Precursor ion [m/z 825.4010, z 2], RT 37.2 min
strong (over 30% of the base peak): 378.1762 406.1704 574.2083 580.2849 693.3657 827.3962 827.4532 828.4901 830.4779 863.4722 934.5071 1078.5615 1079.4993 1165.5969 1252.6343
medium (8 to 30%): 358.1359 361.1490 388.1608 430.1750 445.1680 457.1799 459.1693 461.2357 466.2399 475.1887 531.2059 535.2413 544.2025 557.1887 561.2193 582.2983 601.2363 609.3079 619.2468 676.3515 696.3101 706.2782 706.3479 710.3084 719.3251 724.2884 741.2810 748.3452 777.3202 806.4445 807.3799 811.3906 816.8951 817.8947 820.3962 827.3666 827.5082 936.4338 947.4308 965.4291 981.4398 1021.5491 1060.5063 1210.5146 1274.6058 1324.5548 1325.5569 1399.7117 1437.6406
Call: VLLNNC(+57.02)QEAFEGAGK (90%)
Formula: C70H112N20O24S
Calculated monoisotopic mass: 1648.7879 Da
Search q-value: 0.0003
Measured neutral mass: 1648.787 Da
Assignments: y_5 at 461.24 | y_13++ at 719.33 | parent-NH3++ at 816.90 | y_9 at 936.43 | y_11 at 1210.51 | y_12 at 1324.55 | y_12 iso1 at 1325.56 | y_13 at 1437.64

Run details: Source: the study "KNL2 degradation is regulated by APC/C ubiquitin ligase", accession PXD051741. The biological source of the sample is Arabidopsis thaliana. Experimental condition: extract: IgG bead affinity purification, in-gel tryptic digest. Enzyme used for proteolysis: trypsin. Data were collected on maXis.